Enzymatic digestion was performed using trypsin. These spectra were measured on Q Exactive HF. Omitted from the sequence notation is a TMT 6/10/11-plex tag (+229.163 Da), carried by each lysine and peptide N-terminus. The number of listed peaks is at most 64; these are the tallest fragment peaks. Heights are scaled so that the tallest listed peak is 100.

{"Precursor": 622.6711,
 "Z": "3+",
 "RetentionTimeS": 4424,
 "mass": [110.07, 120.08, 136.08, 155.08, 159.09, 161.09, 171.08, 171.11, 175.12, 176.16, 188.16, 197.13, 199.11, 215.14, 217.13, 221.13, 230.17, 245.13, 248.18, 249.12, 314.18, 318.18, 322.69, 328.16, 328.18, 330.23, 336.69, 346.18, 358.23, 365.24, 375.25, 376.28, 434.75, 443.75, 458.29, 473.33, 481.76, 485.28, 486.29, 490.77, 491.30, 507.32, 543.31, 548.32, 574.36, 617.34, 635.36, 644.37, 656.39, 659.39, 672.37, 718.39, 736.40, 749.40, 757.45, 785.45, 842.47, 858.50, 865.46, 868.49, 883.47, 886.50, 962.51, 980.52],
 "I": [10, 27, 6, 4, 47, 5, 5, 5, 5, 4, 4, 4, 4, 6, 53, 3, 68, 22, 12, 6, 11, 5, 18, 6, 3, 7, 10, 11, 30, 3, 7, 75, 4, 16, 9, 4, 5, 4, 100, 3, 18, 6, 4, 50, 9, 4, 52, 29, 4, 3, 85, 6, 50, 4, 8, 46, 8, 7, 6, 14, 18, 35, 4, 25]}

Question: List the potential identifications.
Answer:
- QQWITPFTSGDK (99%)

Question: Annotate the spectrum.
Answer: {"imm(F)": 120.08, "imm(W)": 159.09, "int(TP-CO)": 171.11, "int(IT-H2O)": 197.13, "int(TP)": 199.11, "int(IT)": 215.14, "int(PF-CO)": 217.13, "int(FT-CO)": 221.13, "cleaved tag": 230.17, "int(PF)": 245.13, "int(FT)": 249.12, "y_4++": 318.18, "int(TPF-H2O)": 328.16, "a_1": 330.23, "int(TPF)": 346.18, "b_1": 358.23, "y_1": 376.28, "a_2": 458.29, "y_7-H2O++": 481.76, "b_2": 486.29, "y_7++": 490.77, "y_2": 491.30, "y_3": 548.32, "y_4-H2O": 617.34, "y_4": 635.36, "a_3": 644.37, "b_3": 672.37, "y_5-H2O": 718.39, "y_5": 736.40, "a_4": 757.45, "b_4": 785.45, "a_5": 858.50, "y_6-H2O": 865.46, "b_5-H2O": 868.49, "y_6": 883.47, "b_5": 886.50, "y_7-H2O": 962.51, "y_7": 980.52}

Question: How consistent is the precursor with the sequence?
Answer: A theoretical m/z of 622.6769 puts the error at -9.3 ppm.

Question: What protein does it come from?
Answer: Short-chain specific acyl-CoA dehydrogenase, mitochondrial (ACADS, A0A3Q2H021), residues 137 to 148 (not unique: other genes encoding it, 1).

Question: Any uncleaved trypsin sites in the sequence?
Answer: None were missed.

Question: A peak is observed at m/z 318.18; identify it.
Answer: The peak at m/z 318.18 is assigned to y_4++, which represents the last 4 residues (SGDK), charge 2+.